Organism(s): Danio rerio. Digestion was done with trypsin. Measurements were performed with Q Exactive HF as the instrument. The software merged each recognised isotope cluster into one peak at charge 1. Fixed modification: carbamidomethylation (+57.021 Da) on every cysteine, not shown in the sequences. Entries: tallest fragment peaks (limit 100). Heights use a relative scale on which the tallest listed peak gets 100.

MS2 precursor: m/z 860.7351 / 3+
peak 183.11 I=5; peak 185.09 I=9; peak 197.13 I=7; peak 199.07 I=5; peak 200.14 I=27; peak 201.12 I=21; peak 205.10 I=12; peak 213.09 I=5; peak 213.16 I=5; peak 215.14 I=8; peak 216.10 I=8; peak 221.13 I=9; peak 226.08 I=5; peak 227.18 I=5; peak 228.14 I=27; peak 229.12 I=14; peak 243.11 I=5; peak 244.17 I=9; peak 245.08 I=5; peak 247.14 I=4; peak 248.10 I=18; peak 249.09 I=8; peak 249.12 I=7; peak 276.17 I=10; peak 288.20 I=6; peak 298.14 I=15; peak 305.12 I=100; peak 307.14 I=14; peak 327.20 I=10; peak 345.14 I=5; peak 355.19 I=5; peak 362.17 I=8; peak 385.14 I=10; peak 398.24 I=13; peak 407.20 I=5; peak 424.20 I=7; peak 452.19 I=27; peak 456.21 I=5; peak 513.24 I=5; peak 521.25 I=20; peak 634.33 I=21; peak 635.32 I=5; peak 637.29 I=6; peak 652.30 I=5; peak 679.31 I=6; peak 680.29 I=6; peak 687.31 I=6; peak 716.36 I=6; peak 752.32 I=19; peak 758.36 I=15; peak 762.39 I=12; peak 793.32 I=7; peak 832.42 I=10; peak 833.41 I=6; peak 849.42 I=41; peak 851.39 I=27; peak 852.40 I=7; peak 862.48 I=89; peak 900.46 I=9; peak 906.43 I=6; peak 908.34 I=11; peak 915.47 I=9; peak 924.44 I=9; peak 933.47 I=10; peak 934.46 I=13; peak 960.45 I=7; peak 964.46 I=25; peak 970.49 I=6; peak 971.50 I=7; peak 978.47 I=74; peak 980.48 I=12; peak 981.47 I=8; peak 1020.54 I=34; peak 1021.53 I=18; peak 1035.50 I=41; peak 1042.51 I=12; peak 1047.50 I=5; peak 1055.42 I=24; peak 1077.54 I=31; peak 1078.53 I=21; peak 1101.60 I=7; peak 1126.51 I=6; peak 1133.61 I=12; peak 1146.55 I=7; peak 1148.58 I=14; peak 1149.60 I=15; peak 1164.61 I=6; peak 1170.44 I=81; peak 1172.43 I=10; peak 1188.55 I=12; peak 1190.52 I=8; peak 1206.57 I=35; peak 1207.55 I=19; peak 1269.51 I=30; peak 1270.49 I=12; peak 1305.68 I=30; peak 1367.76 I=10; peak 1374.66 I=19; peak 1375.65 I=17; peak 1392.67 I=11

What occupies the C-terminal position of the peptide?
That is arginine (R).

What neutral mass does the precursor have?
Using (m/z − 1.00728) × 3, the mass is 2579.183 Da.

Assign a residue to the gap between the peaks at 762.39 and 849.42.
Peak-to-peak difference 87.03; matches serine (S), residue mass 87.03.

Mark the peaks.
978.47: y8, 849.42: y7, 1206.57: y10, 1077.54: y9, 851.39: y15-NH3²⁺, 634.33: y5, 521.25: y4, 1374.66: y12, 298.14: internal-PAE, 762.39: y6, 1188.55: y10-H2O, 276.17: y2, 924.44: y16-H2O²⁺, 221.13: a2, 249.12: b2, 960.45: y8-H2O, 679.31: y12-NH3²⁺, 345.14: internal-TEN, 407.20: y3

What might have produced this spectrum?
FTYTTTFTENPAEVESQLNMTR
How sure: 99%

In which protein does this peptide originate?
Junction plakoglobin a (jupa, Q9PVF7), residues 49 to 70.

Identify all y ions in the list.
y2, y3, y4, y5, y6, y7, y8, y9, y10 and y12.